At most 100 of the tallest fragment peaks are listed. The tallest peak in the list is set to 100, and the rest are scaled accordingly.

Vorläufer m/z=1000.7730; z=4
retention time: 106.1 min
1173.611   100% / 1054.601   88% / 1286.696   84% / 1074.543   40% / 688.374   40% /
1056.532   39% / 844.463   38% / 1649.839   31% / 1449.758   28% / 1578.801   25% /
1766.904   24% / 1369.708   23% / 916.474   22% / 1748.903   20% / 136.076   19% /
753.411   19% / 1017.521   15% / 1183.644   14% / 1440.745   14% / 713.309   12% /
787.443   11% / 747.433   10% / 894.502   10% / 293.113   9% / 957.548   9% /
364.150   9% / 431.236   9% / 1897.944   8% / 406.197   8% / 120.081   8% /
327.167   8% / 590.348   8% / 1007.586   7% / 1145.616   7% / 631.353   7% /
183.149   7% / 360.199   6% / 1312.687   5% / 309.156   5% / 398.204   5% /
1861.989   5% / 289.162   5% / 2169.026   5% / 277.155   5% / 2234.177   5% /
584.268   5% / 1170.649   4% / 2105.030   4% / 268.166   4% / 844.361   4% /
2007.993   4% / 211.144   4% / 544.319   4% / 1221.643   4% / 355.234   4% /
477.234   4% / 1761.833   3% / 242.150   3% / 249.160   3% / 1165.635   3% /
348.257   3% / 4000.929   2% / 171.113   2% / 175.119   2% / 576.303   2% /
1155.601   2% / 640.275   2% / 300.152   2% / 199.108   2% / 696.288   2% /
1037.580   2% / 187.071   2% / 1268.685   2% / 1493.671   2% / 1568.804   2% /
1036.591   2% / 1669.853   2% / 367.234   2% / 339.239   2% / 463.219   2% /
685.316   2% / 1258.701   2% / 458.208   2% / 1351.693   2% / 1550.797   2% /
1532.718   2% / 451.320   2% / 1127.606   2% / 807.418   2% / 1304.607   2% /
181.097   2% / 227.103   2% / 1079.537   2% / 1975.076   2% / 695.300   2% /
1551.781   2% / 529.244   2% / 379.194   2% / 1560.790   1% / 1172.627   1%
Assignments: 136.076 Y immonium, 171.113 int(AV), 175.119 y1, 181.097 int(PT-H2O), 183.149 int(PL-CO), 187.071 int(GE), 199.108 int(PT), 211.144 int(PL), 227.103 int(EP), 242.150 int(LQ), 249.160 int(IY-CO), 268.166 int(PLG), 277.155 int(IY), 289.162 y3, 293.113 int(YE), 309.156 int(PTQ-H2O), 327.167 int(PTQ), 355.234 int(LLQ), 360.199 y4, 364.150 int(YEA), 367.234 int(PLGV), 398.204 int(PTQA), 406.197 int(IYE), 431.236 y5, 458.208 int(QMPT), 463.219 int(YEAV), 477.234 int(IYEA), 544.319 y6, 584.268 int(PTQAGE), 590.348 b3, 631.353 y7, 688.374 y8, 753.411 b4, 787.443 y9, 844.463 y10, 916.474 b5, 957.548 y11, 1017.521 b6, 1036.591 y12-H2O, 1037.580 y12-NH3, 1054.601 y12, 1056.532 b7-H2O, 1074.543 b7, 1145.616 a8, 1155.601 b8-H2O, 1165.635 y13-H2O, 1173.611 b8, 1183.644 y13, 1258.701 a9, 1268.685 b9-H2O, 1286.696 b9, 1312.687 y14, 1351.693 y15-H2O, 1369.708 y15, 1440.745 y16, 1449.758 b10, 1550.797 y17-H2O, 1551.781 y17-NH3, 1560.790 b11-H2O, 1568.804 y17, 1578.801 b11, 1649.839 b12, 1669.853 y18, 1748.903 b13, 1766.904 y19, 1861.989 b14, 1897.944 y20, 1975.076 b15, 2007.993 y21-H2O, 2234.177 b17
Candidate: [TMTpro]-GLDYYTGVIYEAVLLQMPTQAGEEPLGVGSIAAGGR - near certain, 99%
Mods: a TMTpro tag on the N-terminus; Monoisotopic mass: 3999.0624 Da; Explained intensity: 89%; Bond coverage: 32 of 35; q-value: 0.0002; Protein: Histidine--tRNA ligase, cytoplasmic (Hars1, Q4QQV4); Protein positions: 327-362

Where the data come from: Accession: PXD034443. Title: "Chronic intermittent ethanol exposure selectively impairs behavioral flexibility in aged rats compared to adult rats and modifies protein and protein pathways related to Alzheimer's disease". The material is from Rattus norvegicus. Recorded for this sample: material: hippocampus; time: aged (70 weeks old at start); tmt mix: ethanol gavage and water gavage rats; fraction: 10. Peptides were produced with trypsin as the protease. Instrument of acquisition: Q Exactive HF.